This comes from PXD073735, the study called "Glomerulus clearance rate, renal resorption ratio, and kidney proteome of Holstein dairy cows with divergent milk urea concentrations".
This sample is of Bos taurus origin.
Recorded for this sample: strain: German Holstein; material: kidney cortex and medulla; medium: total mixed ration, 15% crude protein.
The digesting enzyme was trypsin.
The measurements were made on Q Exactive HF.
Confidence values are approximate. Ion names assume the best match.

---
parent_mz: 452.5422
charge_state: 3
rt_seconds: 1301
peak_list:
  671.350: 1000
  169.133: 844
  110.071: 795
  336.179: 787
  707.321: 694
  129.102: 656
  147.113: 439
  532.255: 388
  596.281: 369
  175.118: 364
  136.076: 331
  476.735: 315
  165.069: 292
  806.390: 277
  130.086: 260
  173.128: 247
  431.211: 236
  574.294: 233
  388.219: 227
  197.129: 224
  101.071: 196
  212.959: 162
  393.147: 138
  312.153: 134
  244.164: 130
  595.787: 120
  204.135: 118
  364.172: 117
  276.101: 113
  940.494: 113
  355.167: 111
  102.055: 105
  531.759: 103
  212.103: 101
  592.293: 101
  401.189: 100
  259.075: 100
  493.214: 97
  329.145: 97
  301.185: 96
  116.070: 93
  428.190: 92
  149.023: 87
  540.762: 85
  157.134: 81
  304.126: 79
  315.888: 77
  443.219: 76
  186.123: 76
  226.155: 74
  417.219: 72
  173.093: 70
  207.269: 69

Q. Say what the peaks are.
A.
| m/z | ion |
|---|---|
| 147.113 | y1 |
| 244.164 | y2 |
| 301.185 | y3 |
| 388.219 | y4 |
| 574.294 | y5 |
| 671.350 | y6 |
| 336.179 | y6^2 |
| 476.735 | y9^2 |
| 540.762 | y10^2 |
| 276.101 | b2 |
| 129.102 | y1-H2O |
| 130.086 | y1-NH3 |
| 226.155 | y2-H2O |
| 531.759 | y10-H2O^2 |
| 532.255 | y10-NH3^2 |
| 595.787 | y11-H2O^2 |
| 596.281 | y11-NH3^2 |
| 212.103 | b2-CH4SO |
| 259.075 | b2-NH3 |
| 431.211 | precursor-CH4SO^3 |
| 428.190 | internal PWSG |
| 101.071 | imm Q |
| 110.071 | imm H |

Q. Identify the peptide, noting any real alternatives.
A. M(ox)QQSGHPWSGPK
Posterior probability: 99%

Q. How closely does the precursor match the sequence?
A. Expected m/z 452.5435; deviation -3.0 ppm.

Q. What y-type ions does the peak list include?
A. y1, y2, y3, y4, y5, y6, y9 and y10.

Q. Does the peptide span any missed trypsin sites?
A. Missed cleavages: none.

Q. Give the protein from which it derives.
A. Peroxisomal bifunctional enzyme (EHHADH, A0AAA9SND8), residues 351 to 362.